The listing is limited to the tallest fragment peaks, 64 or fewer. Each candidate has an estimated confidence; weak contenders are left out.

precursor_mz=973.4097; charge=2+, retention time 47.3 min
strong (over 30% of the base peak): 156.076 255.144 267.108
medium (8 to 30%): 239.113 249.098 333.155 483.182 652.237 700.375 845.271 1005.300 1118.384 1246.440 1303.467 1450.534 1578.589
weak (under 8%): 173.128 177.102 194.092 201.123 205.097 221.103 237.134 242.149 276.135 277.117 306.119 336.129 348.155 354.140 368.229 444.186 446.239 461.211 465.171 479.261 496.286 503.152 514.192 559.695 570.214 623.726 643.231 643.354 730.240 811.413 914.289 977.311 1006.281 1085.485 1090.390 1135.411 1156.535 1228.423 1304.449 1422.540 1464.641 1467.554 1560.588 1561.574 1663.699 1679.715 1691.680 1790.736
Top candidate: HESESC(cam)DC(cam)LQGFQIVH (prob. 0.99)
PTMs: carbamidomethylation on C6 and carbamidomethylation on C8 | Chemical formula: C80H120N24O29S2 | Monoisotopic mass: 1944.8094 Da | Share of listed intensity explained: 87% | Backbone bonds with an ion: 14 of 15 | Protein: Tubulin beta-1 chain (TUBB1, Q9H4B7) | Protein positions: 122-137
What each peak is: 156.076: y1, 177.102: internal GF-CO, 205.097: internal GF, 237.134: y2-H2O, 239.113: a2, 242.149: internal LQ, 249.098: b2-H2O, 255.144: y2, 267.108: b2, 276.135: internal FQ, 333.155: internal QGF, 336.129: b3-H2O, 354.140: b3, 368.229: y3, 446.239: internal LQGF, 461.211: internal QGFQ, 465.171: b4-H2O, 479.261: y4-NH3, 483.182: b4, 496.286: y4, 503.152: b8++, 559.695: b9++, 570.214: b5, 623.726: b10++, 643.231: b11-H2O++, 643.354: y5, 652.237: b11++, 700.375: y6, 730.240: b6, 811.413: y7-NH3, 845.271: b7, 977.311: a8, 1005.300: b8, 1090.390: a9, 1118.384: b9, 1228.423: b10-H2O, 1246.440: b10, 1303.467: b11, 1422.540: a12, 1450.534: b12, 1560.588: b13-H2O, 1561.574: b13-NH3, 1578.589: b13, 1679.715: y14, 1691.680: b14, 1790.736: b15

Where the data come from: The sample was prepared from Homo sapiens. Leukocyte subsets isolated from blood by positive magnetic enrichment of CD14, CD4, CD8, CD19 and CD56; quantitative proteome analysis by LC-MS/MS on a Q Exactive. The sample: clinical group: rheumatoid arthritis; material: CD56+ NK cells; treatment: tocilizumab; time: 4 months; method: LC-MS/MS Q Exactive. These are HCD spectra.